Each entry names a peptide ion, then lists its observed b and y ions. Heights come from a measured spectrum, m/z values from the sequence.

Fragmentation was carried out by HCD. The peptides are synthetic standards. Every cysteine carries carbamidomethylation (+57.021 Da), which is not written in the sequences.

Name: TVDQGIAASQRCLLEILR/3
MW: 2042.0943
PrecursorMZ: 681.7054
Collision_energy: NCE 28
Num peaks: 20
175.119 1 y1
201.123 17 b2
316.150 5 b3
401.287 1 y3
444.209 2 b4
501.230 1 b5
530.330 1 y4
536.818 1 y8 2+
600.848 1 y9 2+
614.314 1 b6
643.414 1 y5
644.364 5 y10 2+
679.882 9 y11 2+
715.401 28 y12 2+
771.943 9 y13 2+
800.454 37 y14 2+
864.483 20 y15 2+
916.528 1 y7
921.996 100 y16 2+
971.531 2 y17 2+

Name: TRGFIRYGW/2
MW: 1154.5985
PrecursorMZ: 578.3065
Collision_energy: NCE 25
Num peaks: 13
205.097 43 y1
258.156 21 b2
262.119 27 y2
366.219 24 b6 2+
425.182 10 y3
447.751 10 b7 2+
462.246 6 b4
527.783 10 y8 2+
575.330 17 b5
581.283 9 y4
694.367 12 y5
841.436 8 y6
898.457 100 y7

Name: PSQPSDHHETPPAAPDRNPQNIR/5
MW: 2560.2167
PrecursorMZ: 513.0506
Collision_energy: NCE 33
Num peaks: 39
175.119 5 y1
185.092 2 b2
288.203 1 y2
313.151 4 b3
314.182 4 y5 2+
339.146 1 b9 3+
370.532 22 y9 3+
371.204 4 y6 2+
372.828 3 b10 3+
394.211 1 y10 3+
402.246 5 y3
405.179 5 b11 3+
410.203 1 b4
437.530 1 b12 3+
443.694 2 b8 2+
449.254 13 y7 2+
482.592 4 y13 3+
506.768 11 y8 2+
508.215 3 b9 2+
530.305 1 y4
555.294 100 y9 2+
558.739 13 b10 2+
590.813 18 y10 2+
604.975 1 y16 3+
607.265 5 b11 2+
612.262 2 b6
626.331 15 y11 2+
627.357 7 y5
655.792 2 b12 2+
674.858 14 y12 2+
691.310 8 b13 2+
723.384 3 y13 2+
726.829 1 b14 2+
741.400 2 y6
749.321 1 b7
750.365 1 y20 3+
838.429 1 y15 2+
1015.423 1 b9
1116.470 3 b10